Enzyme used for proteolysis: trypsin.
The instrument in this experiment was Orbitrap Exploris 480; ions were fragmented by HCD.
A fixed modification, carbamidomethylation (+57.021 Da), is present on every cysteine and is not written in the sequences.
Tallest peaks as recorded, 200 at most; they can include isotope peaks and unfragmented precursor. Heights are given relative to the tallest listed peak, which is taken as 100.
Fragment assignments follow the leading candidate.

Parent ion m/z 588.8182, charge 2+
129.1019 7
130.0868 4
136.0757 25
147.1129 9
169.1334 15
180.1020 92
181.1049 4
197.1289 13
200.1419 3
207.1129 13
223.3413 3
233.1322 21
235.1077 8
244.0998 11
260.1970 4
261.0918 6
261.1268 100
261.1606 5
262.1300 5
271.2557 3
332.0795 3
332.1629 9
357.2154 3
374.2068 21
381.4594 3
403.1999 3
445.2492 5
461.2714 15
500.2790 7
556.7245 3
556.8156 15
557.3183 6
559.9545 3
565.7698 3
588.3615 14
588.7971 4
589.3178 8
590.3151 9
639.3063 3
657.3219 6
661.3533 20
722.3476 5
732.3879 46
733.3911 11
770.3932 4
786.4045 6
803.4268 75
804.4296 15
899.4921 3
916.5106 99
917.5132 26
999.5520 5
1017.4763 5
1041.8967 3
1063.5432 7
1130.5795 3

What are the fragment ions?
y1: 147.1129
y2: 260.1970
y4: 461.2714
y6: 661.3533
y7: 732.3879
y8: 803.4268
y9: 916.5106
y10: 1063.5432
b2: 261.1268
b3: 374.2068
b4: 445.2492
y1-H2O: 129.1019
y1-NH3: 130.0868
y3-NH3: 357.2154
y8-NH3: 786.4045
y9-NH3: 899.4921
y10-CH4SO: 999.5520
b2-CH4SO: 197.1289
a2: 233.1322
prec-CH4SO^2: 556.8156
M[+15.9949]IA internal: 332.1629
M[+15.9949]IAA internal: 403.1999
b2 iso1: 262.1300
prec-CH4SO^2 iso1: 557.3183
y7 iso1: 733.3911
y8 iso1: 804.4296
y9 iso1: 917.5132

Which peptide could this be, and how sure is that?
IM[+15.9949]IAAAESNLK
Match confidence: 99%
Could also be: none in contention

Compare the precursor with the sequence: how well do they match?
The calculated value is m/z 588.8183, and the resulting error is -0.1 ppm.

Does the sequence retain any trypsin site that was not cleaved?
The peptide contains none.

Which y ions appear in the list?
y1, y2, y4, y6, y7, y8, y9 and y10.

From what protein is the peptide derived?
Aldehyde dehydrogenase domain-containing protein (RvY_18382-1, A0A1D1W8T6, Ramazzottius varieornatus), residues 276 to 286.